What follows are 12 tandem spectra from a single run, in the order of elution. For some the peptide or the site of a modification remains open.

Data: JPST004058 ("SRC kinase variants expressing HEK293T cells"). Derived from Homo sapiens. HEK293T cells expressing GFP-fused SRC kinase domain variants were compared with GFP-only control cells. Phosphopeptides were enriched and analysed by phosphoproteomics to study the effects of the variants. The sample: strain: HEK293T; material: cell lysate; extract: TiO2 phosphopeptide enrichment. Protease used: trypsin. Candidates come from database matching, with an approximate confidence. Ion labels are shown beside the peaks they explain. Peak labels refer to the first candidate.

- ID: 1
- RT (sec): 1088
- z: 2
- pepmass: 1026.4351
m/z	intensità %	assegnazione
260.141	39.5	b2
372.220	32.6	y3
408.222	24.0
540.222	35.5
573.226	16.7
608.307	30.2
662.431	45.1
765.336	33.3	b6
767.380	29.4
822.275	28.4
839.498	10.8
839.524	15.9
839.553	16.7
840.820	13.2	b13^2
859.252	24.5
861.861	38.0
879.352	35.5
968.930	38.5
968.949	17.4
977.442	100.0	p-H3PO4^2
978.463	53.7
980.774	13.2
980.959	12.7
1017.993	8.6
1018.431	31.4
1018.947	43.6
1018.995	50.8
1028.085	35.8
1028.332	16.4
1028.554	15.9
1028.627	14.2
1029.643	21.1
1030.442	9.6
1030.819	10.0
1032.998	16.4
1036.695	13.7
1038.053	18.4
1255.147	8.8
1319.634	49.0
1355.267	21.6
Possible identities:
1. MKT[Phospho]PVQYSQQQNS[Phospho]PQK: very low
2. MKT[Phospho]PVQY[Phospho]SQQQNSPQK: very low
3. MKT[Phospho]PVQYS[Phospho]QQQNSPQK: very low
The peaks do not settle the modification site.
Observed mass: 2050.856 Da

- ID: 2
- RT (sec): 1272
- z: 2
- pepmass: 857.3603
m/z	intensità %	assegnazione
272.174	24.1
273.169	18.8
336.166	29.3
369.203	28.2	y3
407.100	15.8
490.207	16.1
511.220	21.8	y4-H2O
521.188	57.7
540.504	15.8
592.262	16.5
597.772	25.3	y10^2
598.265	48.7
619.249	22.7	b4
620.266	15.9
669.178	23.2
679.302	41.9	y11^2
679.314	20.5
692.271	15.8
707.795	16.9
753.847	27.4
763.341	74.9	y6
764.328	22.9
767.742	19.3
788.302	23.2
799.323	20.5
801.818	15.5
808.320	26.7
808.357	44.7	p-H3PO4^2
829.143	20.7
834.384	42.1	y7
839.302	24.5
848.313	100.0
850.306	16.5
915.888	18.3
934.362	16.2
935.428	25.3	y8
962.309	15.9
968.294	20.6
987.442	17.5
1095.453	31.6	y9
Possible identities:
1. LY[Phospho]YVC[Carbamidomethyl]TAPHC[Carbamidomethyl]GHR: high
2. LYY[Phospho]VC[Carbamidomethyl]TAPHC[Carbamidomethyl]GHR: very low
The peaks do not settle the modification site.
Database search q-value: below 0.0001
Observed mass: 1712.706 Da

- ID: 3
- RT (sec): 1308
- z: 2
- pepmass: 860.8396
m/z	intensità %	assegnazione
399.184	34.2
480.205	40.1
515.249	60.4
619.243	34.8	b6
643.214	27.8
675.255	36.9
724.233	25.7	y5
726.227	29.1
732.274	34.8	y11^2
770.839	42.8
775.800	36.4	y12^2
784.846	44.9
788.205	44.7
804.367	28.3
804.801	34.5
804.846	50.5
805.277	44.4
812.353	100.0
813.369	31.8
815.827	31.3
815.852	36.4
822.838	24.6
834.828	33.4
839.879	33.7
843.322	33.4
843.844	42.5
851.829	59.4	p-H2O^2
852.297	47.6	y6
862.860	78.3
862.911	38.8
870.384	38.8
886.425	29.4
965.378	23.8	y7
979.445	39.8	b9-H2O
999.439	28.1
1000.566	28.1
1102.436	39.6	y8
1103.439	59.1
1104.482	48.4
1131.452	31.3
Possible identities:
1. LGSDMDHLQSC[Carbamidomethyl]Y[Phospho]SK: high
Observed mass: 1719.665 Da

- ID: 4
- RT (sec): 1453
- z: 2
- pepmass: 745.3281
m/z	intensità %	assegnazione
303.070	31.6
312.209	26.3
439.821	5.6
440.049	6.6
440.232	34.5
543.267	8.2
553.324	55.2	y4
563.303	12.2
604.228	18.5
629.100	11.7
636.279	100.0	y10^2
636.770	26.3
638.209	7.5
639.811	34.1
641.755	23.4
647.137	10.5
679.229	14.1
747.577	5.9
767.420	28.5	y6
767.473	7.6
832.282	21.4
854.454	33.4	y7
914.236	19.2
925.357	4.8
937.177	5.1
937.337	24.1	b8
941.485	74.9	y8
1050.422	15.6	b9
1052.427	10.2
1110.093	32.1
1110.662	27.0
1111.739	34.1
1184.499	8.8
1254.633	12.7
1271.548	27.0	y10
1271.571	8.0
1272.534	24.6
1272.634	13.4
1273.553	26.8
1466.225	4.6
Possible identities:
1. AFSY[Phospho]SSDVIQHR: very high
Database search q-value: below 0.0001
Observed mass: 1488.642 Da

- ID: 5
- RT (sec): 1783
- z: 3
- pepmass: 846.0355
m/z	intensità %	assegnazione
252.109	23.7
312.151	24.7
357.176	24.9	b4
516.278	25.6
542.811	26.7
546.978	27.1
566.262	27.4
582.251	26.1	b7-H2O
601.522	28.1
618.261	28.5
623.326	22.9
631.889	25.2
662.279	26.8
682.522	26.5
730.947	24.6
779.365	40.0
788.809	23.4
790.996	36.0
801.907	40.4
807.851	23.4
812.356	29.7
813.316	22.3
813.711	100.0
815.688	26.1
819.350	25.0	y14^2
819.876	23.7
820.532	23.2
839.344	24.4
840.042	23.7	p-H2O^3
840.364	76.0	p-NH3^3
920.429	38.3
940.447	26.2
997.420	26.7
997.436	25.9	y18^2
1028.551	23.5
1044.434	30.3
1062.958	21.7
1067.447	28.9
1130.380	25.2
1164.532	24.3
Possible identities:
1. GPTTGEGALDLSDVHS[Phospho]PPKS[Phospho]PEGK: low
Observed mass: 2535.085 Da

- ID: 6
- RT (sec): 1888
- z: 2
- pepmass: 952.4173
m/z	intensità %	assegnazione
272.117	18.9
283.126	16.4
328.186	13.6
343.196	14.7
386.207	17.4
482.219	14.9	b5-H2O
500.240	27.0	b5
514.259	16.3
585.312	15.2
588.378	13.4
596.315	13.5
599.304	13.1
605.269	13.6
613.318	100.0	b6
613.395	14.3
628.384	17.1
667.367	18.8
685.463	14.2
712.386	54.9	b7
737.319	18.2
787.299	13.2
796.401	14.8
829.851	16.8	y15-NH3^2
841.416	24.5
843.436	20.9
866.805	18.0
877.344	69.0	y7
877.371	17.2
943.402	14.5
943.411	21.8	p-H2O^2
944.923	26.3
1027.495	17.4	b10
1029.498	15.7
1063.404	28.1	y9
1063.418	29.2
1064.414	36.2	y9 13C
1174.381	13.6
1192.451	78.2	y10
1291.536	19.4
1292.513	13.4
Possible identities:
1. VEAAEIVEGEDSAY[Phospho]SVR: high
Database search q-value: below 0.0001
Observed mass: 1902.820 Da

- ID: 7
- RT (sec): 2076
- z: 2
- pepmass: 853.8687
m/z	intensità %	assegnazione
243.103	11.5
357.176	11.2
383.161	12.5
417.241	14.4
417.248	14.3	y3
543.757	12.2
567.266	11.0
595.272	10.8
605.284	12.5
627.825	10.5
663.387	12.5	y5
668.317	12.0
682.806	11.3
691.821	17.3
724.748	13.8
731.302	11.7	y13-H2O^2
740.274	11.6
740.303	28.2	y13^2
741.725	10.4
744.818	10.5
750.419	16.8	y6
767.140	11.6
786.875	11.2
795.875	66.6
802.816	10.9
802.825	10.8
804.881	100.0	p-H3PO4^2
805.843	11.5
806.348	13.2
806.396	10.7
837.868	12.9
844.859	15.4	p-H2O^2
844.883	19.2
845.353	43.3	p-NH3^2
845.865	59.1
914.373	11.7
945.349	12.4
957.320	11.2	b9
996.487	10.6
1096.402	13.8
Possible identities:
1. LNSSGSS[Phospho]EDSFVEIR: very low
2. LNSSGS[Phospho]SEDSFVEIR: very low
3. LNSS[Phospho]GSSEDSFVEIR: very low
4. LNS[Phospho]SGSSEDSFVEIR: very low
The peaks do not settle the modification site.
Observed mass: 1705.723 Da

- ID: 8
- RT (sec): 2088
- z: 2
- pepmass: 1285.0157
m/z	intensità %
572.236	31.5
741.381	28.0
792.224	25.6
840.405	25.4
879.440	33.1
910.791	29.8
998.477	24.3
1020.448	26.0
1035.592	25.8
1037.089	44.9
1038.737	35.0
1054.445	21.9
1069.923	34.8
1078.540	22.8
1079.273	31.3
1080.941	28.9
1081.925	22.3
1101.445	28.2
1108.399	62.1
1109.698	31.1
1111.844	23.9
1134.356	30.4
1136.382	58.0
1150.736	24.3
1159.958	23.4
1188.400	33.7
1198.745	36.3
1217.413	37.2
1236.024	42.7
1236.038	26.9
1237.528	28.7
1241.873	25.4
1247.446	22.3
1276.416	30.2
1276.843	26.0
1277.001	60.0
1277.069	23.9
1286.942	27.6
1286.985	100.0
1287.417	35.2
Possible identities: no reliable match
Observed mass: 2568.017 Da

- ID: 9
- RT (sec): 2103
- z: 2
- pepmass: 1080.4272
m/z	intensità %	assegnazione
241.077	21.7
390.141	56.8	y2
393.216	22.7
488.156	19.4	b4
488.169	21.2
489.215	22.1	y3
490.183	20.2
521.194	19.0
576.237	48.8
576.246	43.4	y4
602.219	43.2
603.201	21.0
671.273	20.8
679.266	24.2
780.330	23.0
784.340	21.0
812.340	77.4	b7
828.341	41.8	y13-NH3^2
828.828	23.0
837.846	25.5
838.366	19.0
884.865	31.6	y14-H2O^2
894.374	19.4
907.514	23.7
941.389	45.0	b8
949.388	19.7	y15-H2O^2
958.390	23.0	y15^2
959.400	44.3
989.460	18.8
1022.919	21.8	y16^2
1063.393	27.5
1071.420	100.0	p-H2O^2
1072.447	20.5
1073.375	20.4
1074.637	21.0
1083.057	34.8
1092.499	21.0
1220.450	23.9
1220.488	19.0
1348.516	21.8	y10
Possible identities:
1. DEENNPLETEY[Phospho]GLSVY[Phospho]K: high
2. DEENNPLET[Phospho]EYGLSVY[Phospho]K: very low
The peaks do not settle the modification site.
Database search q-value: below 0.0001
Observed mass: 2158.840 Da

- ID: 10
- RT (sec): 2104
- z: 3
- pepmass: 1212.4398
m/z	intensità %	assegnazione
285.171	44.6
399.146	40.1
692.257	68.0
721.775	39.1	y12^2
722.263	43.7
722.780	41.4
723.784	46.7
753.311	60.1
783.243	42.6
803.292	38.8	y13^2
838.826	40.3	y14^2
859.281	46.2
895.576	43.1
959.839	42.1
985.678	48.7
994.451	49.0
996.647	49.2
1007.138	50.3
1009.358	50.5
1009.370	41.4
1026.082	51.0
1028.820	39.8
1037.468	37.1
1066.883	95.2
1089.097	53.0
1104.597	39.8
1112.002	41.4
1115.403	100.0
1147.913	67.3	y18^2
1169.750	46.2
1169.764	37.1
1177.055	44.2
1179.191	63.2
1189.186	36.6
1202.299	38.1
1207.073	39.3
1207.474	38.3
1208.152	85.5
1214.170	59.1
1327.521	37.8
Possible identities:
1. [Acetyl]-SYPADDYESEAAY[Phospho]DPYAYPSDY[Phospho]DMHTGDPK: very low
2. [Acetyl]-SYPADDYESEAAYDPYAY[Phospho]PSDY[Phospho]DMHTGDPK: very low
3. [Acetyl]-SYPADDYESEAAYDPY[Phospho]AYPSDY[Phospho]DMHTGDPK: very low
The peaks do not settle the modification site.
Observed mass: 3634.298 Da

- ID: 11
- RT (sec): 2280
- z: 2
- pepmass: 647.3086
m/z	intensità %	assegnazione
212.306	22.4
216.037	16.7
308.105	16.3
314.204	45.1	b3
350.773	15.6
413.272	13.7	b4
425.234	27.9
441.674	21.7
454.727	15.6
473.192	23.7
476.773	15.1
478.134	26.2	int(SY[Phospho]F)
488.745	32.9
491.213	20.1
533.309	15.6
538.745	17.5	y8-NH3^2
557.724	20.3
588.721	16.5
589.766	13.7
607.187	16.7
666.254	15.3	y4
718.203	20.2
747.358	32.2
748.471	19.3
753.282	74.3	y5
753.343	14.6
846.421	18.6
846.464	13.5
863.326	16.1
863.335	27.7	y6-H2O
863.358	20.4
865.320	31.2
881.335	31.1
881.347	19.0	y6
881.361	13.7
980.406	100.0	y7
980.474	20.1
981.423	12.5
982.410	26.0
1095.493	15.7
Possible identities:
1. SLLVQSY[Phospho]FEK: high
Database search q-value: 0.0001
Observed mass: 1292.603 Da

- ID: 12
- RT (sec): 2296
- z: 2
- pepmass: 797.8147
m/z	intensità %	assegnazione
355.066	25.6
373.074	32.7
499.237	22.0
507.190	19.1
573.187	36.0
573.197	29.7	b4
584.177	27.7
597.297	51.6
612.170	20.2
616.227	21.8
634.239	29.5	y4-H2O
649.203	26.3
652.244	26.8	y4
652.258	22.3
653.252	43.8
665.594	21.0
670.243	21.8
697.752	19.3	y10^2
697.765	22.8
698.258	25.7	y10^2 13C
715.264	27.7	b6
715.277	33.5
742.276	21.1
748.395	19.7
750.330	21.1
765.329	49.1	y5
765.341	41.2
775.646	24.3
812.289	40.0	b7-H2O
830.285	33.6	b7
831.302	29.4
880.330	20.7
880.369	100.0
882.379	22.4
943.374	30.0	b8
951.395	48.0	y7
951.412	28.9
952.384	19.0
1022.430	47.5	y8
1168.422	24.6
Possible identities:
1. ISEY[Phospho]AADIFY[Phospho]SR: very high
Observed mass: 1593.615 Da